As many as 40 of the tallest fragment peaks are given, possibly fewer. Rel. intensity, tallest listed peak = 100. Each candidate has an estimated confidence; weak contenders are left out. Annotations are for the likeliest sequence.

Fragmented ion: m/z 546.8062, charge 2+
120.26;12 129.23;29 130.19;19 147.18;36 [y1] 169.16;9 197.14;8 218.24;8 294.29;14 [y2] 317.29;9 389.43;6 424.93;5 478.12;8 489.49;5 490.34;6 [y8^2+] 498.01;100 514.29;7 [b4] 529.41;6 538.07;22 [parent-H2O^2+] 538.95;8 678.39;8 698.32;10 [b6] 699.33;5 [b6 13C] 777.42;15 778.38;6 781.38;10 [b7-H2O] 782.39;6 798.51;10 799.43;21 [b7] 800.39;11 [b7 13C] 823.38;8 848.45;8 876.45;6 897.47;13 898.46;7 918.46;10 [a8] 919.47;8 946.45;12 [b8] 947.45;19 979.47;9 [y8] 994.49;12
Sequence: LERDLATFK
Probability: 99%
Not ruled out: -
Formula: C49H81N13O15
Theoretical neutral mass: 1091.5975 Da
Cleavages seen: 5 of 8
Precursor neutral mass: 1091.598 Da
Residues the ladder does not order: E2-D4, L5-A6

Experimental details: Proteins were cut into peptides with trypsin. The mass spectrometer used was Orbitrap Fusion, with HCD as the fragmentation method. Fragment m/z values are accurate only to about 0.5.